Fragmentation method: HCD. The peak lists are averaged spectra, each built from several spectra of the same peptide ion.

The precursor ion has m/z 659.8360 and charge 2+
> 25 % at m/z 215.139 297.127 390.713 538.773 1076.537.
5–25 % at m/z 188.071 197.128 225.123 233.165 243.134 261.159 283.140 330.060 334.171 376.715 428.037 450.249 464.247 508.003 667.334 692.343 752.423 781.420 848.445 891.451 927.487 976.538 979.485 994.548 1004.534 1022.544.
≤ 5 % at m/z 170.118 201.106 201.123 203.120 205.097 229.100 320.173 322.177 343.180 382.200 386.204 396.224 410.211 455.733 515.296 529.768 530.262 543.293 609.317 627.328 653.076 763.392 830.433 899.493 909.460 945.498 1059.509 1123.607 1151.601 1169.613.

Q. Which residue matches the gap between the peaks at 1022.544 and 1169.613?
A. The residue matching the gap of 147.069 is phenylalanine (F), residue mass 147.068.

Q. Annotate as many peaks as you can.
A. [(297.127, "y2 +FM"), (410.211, "y3 +L"), (692.343, "y6 +PGQ"), (848.445, "y7 +R"), (979.485, "y8 +M"), (1076.537, "y9 +P"), (538.773, "y9²⁺"), (243.134, "b2 +EI"), (627.328, "b5 +PMR"), (909.460, "b8 +PGQ"), (1022.544, "b9 +L"), (1169.613, "b10 +F"), (1059.509, "y9-NH3"), (530.262, "y9-NH3²⁺"), (225.123, "b2-H2O"), (322.177, "b3-H2O"), (609.317, "b5-H2O"), (763.392, "b7-H2O"), (382.200, "b7-H2O²⁺"), (891.451, "b8-H2O"), (1004.534, "b9-H2O"), (1151.601, "b10-H2O"), (215.139, "a2"), (994.548, "a9"), (201.106, "int(PM-CO)"), (229.100, "int(PM)"), (233.165, "int(LF-CO)"), (261.159, "int(LF)"), (283.140, "int(PGQ)"), (396.224, "int(PGQL)"), (543.293, "int(PGQLF)"), (667.334, "int(PMRPGQ)")]

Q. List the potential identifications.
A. EIPMRPGQLFM [99%]

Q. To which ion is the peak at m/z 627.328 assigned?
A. The signal at m/z 627.328 is annotated b5: the first 5 residues (EIPMR), charge 1+.

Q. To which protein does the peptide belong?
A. Glutamate decarboxylase alpha (gadA, P69908), residues 179 to 189 (not unique: other genes encoding it, 1).

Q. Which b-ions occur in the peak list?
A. b2, b5, b8, b9 and b10.

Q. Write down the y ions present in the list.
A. y2, y3, y6, y7, y8 and y9.